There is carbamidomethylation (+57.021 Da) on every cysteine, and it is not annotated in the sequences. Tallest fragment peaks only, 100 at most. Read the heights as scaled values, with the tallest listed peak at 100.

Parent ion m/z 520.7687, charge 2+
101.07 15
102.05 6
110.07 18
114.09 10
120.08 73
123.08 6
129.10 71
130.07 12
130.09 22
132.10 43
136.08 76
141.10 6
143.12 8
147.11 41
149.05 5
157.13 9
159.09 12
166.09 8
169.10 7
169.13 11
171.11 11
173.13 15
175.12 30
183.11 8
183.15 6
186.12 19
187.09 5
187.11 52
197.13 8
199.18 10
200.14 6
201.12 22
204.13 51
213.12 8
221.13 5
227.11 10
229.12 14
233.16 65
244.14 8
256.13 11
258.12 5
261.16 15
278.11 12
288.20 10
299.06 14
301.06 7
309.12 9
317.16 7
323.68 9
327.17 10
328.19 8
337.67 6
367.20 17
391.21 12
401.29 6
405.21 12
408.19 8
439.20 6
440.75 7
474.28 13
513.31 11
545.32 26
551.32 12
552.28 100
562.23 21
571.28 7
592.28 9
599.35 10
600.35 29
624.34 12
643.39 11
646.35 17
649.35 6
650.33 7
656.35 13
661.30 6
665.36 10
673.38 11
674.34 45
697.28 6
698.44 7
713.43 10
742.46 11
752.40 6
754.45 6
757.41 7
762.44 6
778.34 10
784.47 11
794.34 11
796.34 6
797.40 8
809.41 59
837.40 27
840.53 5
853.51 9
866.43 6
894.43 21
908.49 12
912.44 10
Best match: SRFPWYGK [98%]
Mods: none
Chemical formula: C51H69N13O11
Intensity explained: 41%
Backbone bonds with an ion: 5 of 7
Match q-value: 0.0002
Neutral mass: 1039.523 Da
What each peak is:
m/z 120.08: F immonium
m/z 129.10: y1-H2O
m/z 130.09: y1-NH3
m/z 136.08: Y immonium
m/z 147.11: y1
m/z 159.09: W immonium
m/z 186.12: y2-H2O
m/z 187.11: y2-NH3
m/z 204.13: y2
m/z 227.11: b2-NH3
m/z 244.14: b2
m/z 317.16: y5-NH3^2+
m/z 337.67: b5^2+
m/z 367.20: y3
m/z 391.21: b3
m/z 646.35: a5
m/z 650.33: y5
m/z 674.34: b5
m/z 797.40: y6
m/z 809.41: a6
m/z 837.40: b6
m/z 866.43: a7
m/z 894.43: b7

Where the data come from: The protein sample was treated with trypsin for digestion. Fragmentation was carried out by HCD, with Orbitrap Exploris 480 as the instrument.